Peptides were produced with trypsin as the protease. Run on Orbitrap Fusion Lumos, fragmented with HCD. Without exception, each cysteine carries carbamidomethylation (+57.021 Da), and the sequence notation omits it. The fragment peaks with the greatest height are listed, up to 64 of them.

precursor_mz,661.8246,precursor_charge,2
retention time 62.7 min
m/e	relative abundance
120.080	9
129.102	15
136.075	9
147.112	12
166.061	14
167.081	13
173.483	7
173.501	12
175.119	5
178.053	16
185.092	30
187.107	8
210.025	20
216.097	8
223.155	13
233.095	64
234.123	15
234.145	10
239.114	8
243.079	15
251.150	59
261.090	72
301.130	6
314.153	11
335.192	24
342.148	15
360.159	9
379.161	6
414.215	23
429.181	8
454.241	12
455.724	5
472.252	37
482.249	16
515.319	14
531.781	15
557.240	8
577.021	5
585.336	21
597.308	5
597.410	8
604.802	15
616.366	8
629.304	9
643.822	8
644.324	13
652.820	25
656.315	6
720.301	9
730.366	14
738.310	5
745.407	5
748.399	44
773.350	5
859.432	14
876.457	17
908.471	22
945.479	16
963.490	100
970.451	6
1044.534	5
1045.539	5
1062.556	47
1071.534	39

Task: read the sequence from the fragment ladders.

The precursor at m/z 661.8246 with charge 2+ has a neutral mass of 1321.635 Da.

Reading from the C-terminal end, the y series starts at water plus a proton (19.018):
y1 147.112: +128.094 = K
y2 234.145: +87.033 = S
y3 335.192: +101.047 = T
y4 472.252: +137.060 = H
y5 585.336: +113.084 = L/I
y6 748.399: +163.063 = Y
y7 876.457: +128.058 = Q
y8 963.490: +87.033 = S
y9 1062.556: +99.066 = V
Difference between MH+ and the last y ion: 260.09 = a gap that could be E + M

The b ladder begins at 1.007 (a proton) and is read from the N-terminus:
b2 261.090: +260.083 = a gap that could be E + M
b3 360.159: +99.069 = V
b(n) 738.310: +378.151 = a gap, left open

These singly charged ions give only part of the sequence: [gap 260.083]VSQYLHTSK. Any L could be I.

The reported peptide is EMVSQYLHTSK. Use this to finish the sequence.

260.083 = EM (calculated 260.083)
Whole peptide: calculated 1321.634 Da, measured 1321.635.

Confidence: very strong
Ion assignments: 129.10 -> y1-H2O, 136.08 -> imm(Y), 147.11 -> y1, 187.11 -> internal VS, 216.10 -> internal SQ, 223.16 -> internal LH-CO, 233.10 -> a2, 234.15 -> y2, 239.11 -> internal HT, 243.08 -> b2-H2O, 251.15 -> internal LH, 261.09 -> b2, 335.19 -> y3, 342.15 -> b3-H2O, 360.16 -> b3, 379.16 -> internal SQY, 414.22 -> internal YLH, 429.18 -> b4-H2O, 454.24 -> y4-H2O, 472.25 -> y4, 482.25 -> y8²⁺, 531.78 -> y9²⁺, 557.24 -> b5-H2O, 585.34 -> y5, 597.31 -> y10²⁺, 652.82 -> precursor-H2O²⁺, 720.30 -> b6-H2O, 738.31 -> b6, 748.40 -> y6, 859.43 -> y7-NH3, 876.46 -> y7, 945.48 -> y8-H2O, 963.49 -> y8, 970.45 -> b8-H2O, 1045.54 -> y9-NH3, 1062.56 -> y9